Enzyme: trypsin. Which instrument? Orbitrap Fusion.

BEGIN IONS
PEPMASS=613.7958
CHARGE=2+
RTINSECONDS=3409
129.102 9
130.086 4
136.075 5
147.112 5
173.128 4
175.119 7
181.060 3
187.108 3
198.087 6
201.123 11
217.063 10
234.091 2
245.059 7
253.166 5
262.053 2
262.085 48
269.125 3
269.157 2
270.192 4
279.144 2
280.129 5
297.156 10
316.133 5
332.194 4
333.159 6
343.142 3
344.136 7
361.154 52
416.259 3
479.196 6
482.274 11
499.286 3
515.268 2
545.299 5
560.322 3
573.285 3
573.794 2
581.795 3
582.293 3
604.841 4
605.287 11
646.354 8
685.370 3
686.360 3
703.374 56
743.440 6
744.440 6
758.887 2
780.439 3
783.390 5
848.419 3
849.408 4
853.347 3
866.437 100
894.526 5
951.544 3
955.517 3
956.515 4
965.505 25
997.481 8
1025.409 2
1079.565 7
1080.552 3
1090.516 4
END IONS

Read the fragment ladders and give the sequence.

In neutral form, the 2+ precursor at m/z 613.7958 has a mass of 1225.577 Da.

Series: y; read from: C-terminus; start: water plus a proton (19.018):
y1 175.119: +156.101 = R
y3 416.259: +241.140 = a mass that would fit L/I + Q
y4 545.299: +129.040 = E
y5 646.354: +101.055 = T
y6 703.374: +57.020 = G
y7 866.437: +163.063 = Y
y8 965.505: +99.068 = V
Final y -> MH+: 261.08 = a mass that would fit M(+15.99) + N

b ladder, read from the N-terminal end, beginning with a proton (1.007):
b2 262.085: +261.078 = a mass that would fit M(+15.99) + N
b3 361.154: +99.069 = V

Partial sequence: [261.078 Da]VYGTE[241.140 Da]R.

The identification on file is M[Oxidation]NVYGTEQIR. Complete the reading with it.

M[Oxidation]N accounts for the 261.078 gap (calc. 261.078).
QI accounts for the 241.140 gap (calc. 241.143).
Peptide mass: 1225.576 Da (calculated).

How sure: almost certain
Marked peaks: 175.119 (y1) | 416.259 (y3) | 545.299 (y4) | 646.354 (y5) | 703.374 (y6) | 866.437 (y7) | 965.505 (y8) | 262.085 (b2) | 361.154 (b3) | 270.192 (y2-H2O) | 848.419 (y7-H2O) | 849.408 (y7-NH3) | 198.087 (b2-CH4SO) | 245.059 (b2-NH3) | 297.156 (b3-CH4SO) | 343.142 (b3-H2O) | 234.091 (a2) | 333.159 (a3) | 581.795 (prec-CH4SO^2) | 605.287 (prec-NH3^2) | 136.075 (immonium Y) | 582.293 (prec-CH4SO^2+i)